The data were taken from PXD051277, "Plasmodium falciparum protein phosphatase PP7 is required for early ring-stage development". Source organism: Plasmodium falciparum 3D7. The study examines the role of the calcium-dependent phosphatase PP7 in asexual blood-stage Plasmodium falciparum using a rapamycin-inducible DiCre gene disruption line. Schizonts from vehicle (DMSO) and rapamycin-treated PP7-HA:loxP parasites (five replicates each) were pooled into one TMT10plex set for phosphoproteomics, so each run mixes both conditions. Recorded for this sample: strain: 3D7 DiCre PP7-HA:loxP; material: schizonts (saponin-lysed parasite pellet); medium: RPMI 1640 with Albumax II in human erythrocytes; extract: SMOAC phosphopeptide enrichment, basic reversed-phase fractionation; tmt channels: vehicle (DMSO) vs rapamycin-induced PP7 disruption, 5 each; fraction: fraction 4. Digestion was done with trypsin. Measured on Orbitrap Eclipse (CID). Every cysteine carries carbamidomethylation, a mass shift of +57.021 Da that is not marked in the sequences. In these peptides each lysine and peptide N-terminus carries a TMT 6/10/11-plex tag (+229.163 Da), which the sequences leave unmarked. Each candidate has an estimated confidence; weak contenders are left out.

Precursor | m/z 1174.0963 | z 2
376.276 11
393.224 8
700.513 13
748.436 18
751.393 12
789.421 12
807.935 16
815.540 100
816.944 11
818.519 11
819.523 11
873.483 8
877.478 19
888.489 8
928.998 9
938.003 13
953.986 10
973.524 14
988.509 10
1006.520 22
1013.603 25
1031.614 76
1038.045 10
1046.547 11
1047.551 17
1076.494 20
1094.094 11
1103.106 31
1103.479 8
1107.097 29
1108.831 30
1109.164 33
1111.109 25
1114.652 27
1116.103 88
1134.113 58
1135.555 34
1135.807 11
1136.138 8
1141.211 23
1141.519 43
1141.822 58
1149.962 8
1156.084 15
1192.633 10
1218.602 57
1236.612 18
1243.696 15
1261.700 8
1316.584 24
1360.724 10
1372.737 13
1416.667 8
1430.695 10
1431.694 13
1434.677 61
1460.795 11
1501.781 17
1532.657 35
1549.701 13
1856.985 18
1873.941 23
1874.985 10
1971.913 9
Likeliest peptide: LKDTDT(+79.97)EEELIEAFR [99%]
Modifications: phosphorylation on T6
Elemental formula: C94[13C]8H166N21[15N]2O37P
Precursor mass error: +0.8 ppm
Bond coverage: 8 of 14
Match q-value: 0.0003
Protein: Calmodulin (CAM, P62203)
Annotated peaks: b3 815.540; b5 1031.614; y12-H3PO4 1434.677; y10-H3PO4 1218.602; y12 1532.657; y9 1135.555; b6-H3PO4 1114.652; b5-H2O 1013.603; y10 1316.584; y8 1006.520; y7 877.478; y6 748.436; b12-H3PO4 1856.985; b9-H3PO4 1501.781; b10-H3PO4++ 807.935; b7-H3PO4 1243.696; b8-H3PO4 1372.737; y13-H3PO4 1549.701; b2 700.513; b9-H3PO4++ 751.393; y14-H3PO4++ 953.986; y8-H2O 988.509; b14-H3PO4++ 1038.045; b12-H3PO4++ 928.998; y3 393.224